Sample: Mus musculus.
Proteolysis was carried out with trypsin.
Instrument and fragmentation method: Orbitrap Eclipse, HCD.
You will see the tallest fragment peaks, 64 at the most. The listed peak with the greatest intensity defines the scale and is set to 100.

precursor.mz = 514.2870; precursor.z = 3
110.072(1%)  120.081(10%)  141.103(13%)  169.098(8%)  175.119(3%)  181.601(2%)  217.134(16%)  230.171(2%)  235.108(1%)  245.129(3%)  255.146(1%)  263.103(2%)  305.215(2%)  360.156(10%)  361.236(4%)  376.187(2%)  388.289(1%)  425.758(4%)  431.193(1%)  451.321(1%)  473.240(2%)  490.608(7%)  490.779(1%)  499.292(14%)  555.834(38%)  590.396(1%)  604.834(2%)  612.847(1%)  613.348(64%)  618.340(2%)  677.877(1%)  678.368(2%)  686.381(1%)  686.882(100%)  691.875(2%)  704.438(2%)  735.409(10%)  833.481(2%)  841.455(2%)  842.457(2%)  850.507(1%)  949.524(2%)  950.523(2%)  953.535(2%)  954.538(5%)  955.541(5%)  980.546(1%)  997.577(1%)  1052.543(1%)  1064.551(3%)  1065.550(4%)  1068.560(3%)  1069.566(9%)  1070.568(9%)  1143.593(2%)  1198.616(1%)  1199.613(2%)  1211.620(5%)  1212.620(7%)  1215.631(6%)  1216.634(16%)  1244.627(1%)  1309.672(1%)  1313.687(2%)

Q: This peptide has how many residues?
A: Residue count: 10.

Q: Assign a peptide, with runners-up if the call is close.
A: APFDLFENRK[TMTpro] - 99%

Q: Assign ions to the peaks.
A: 686.88 [y8²⁺], 613.35 [y7²⁺], 555.83 [y6²⁺], 217.13 [internal PF-CO], 499.29 [y5²⁺], 141.10 [a2], 120.08 [imm. F], 735.41 [y9²⁺], 360.16 [internal PFD], 169.10 [b2], 490.61 [y9³⁺], 361.24 [y3²⁺], 425.76 [y4²⁺], 245.13 [internal PF], 263.10 [internal FD], 704.44 [y3-NH3], 833.48 [y4-NH3], 604.83 [y7-NH3²⁺], 376.19 [internal FDL], 678.37 [y8-NH3²⁺], 305.22 [intact tag], 473.24 [internal PFDL], 677.88 [y8-H2O²⁺], 431.19 [b4], 235.11 [internal FD-CO], 451.32 [y1], 850.51 [y4], 997.58 [y5], 490.78 [y5-NH3²⁺], 590.40 [y2-NH3], 980.55 [y5-NH3]